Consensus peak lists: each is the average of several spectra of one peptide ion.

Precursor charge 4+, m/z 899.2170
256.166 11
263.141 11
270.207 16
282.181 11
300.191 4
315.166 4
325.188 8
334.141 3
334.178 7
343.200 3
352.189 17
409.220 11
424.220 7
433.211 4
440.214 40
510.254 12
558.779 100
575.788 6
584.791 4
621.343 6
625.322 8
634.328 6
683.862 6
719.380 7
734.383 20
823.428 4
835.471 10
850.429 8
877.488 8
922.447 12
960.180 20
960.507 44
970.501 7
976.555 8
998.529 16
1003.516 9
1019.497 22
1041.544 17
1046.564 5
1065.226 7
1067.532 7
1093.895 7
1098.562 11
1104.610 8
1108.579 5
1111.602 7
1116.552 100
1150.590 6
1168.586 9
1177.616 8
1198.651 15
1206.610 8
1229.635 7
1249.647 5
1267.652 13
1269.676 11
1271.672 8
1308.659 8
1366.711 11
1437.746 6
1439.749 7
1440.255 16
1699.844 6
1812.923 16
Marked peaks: 558.779: y10++, 1116.552: y10+, 440.214: int PIND, 1019.497: y9+, 734.383: y6+, 1812.923: b17+, 1267.652: b12+, 922.447: y8+, 510.254: y9++, 282.181: int TVV-H2O, 1366.711: b13+, 409.220: y3+, 1003.516: b19-NH3++, 1168.586: b11+, 850.429: b16++, 625.322: b12-H2O++, 325.188: int PIN, 1067.532: b10+, 719.380: b14++, 1439.749: y13-H2O+, 1229.635: y11+, 1437.746: b14+, 1699.844: b16+, 575.788: b11-H2O++, 683.862: b13++, 634.328: b12++, 1249.647: b12-H2O+, 584.791: b11++, 433.211: y7++, 300.191: int TVV, 334.141: int AFD
Best match: TTFNQPGHLATVVAFDLPINDLIPPGMPLDSFR
Assignment confidence: probable
Competing matches: none found
Molecular formula: C165H253N41O47S | Share of listed intensity explained: 59% | Protein's organism: Escherichia coli | Residues the ladder does not order: T1-A10, F15-D16, P18-L22, P28-D30, S31-R33

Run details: The biological source of the sample is Escherichia coli. Fragmentation was done with HCD.